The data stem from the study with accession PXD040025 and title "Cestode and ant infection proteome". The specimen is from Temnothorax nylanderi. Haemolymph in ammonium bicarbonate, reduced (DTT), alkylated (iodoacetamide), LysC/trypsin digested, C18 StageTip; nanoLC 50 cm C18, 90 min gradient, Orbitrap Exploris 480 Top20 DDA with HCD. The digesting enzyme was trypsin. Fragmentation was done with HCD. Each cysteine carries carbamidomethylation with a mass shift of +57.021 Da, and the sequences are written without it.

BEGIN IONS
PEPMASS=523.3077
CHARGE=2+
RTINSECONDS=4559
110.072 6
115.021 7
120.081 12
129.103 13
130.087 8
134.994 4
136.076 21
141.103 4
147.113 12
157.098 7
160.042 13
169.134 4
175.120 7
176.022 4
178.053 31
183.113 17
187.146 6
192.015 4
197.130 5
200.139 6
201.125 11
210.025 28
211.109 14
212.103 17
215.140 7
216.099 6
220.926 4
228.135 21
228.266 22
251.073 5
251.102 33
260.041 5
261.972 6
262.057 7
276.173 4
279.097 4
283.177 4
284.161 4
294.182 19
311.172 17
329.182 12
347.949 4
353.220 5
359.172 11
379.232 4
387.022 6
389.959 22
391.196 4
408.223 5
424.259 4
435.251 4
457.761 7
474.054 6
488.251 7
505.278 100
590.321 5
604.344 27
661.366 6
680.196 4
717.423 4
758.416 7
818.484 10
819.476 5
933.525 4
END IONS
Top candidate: LNTLVPNFK
Match probability: 99%
Lower-ranked matches: none
Precursor error: +3.9 ppm
Backbone bonds with an ion: 7 of 8
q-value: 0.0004
From protein: 1-Cys peroxiredoxin (LOC112467686, A0A6J1RHI0)
Order not fixed by the main ion series: L1-N2
Matched peaks: y1 (147.113); y2 (294.182); y3 (408.223); y4 (505.278); y5 (604.344); y6 (717.423); y7 (818.484); b2 (228.135); b3 (329.182); y1-H2O (129.103); y1-NH3 (130.087); y2-H2O (276.173); y3-NH3 (391.196); y4-NH3 (488.251); y8-H2O^2 (457.761); b2-NH3 (211.109); b3-H2O (311.172); b4-H2O (424.259); a2 (200.139); int VP-CO (169.134); int TL-CO (187.146); int VP (197.130); int PN (212.103); int TL (215.140); int NT (216.099); int PNF (359.172); imm F (120.081)